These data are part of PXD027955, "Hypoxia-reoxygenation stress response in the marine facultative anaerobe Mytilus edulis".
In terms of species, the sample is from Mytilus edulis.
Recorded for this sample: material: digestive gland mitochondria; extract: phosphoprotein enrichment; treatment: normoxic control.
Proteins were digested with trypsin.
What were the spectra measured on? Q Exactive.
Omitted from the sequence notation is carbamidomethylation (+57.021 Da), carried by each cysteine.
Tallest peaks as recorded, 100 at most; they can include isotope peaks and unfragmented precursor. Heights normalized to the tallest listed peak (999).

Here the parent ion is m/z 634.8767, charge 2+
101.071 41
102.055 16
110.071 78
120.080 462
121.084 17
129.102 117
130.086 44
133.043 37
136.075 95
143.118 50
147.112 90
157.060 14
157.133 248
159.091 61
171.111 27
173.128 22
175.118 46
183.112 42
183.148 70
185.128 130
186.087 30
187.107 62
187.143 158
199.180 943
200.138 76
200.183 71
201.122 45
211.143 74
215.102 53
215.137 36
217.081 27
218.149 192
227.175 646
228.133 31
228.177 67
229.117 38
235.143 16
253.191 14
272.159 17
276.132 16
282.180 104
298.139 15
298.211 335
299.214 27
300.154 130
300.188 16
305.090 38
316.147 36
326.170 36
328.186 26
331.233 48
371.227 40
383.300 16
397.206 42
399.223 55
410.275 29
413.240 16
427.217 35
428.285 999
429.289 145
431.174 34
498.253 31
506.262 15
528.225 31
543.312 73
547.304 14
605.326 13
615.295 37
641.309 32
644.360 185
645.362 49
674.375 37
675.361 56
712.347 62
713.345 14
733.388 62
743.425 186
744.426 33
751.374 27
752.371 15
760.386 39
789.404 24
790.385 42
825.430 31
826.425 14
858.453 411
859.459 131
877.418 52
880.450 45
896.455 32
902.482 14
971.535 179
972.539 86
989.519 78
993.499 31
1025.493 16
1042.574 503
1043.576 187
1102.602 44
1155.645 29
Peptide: IIAIDVTDPLAK (99%)
Mods: none | Calculated monoisotopic mass: 1267.7388 Da | Error: +0.1 ppm | Bond coverage: 10 of 11 | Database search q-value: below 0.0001 | Taxon: Mytilus edulis | Measured neutral mass: 1267.739 Da
Fragment matches: y1-H2O 129.102 | y1-NH3 130.086 | y1 147.112 | int. IA-CO 157.133 | int. PL-CO 183.148 | int. IA 185.128 | int. DV-CO 187.107 | a2 199.180 | y2-H2O 200.138 | a2 isotope 200.183 | y2-NH3 201.122 | int. PL 211.143 | int. DV 215.102 | int. TD 217.081 | y2 218.149 | b2 227.175 | b2 isotope 228.177 | int. ID 229.117 | int. PLA 282.180 | int. DVT-H2O 298.139 | b3 298.211 | b3 isotope 299.214 | int. AID 300.154 | int. DVT 316.147 | int. DPL 326.170 | int. IDV 328.186 | y3 331.233 | int. DPLA 397.206 | int. AIDV 399.223 | y4-H2O 410.275 | int. IAID 413.240 | int. TDPL 427.217 | y4 428.285 | y4 isotope 429.289 | int. DVTD 431.174 | y5 543.312 | y6 644.360 | y6 isotope 645.362 | y7 743.425 | y7 isotope 744.426 | y8 858.453 | y8 isotope 859.459 | y9 971.535 | y9 isotope 972.539 | y10 1042.574 | y10 isotope 1043.576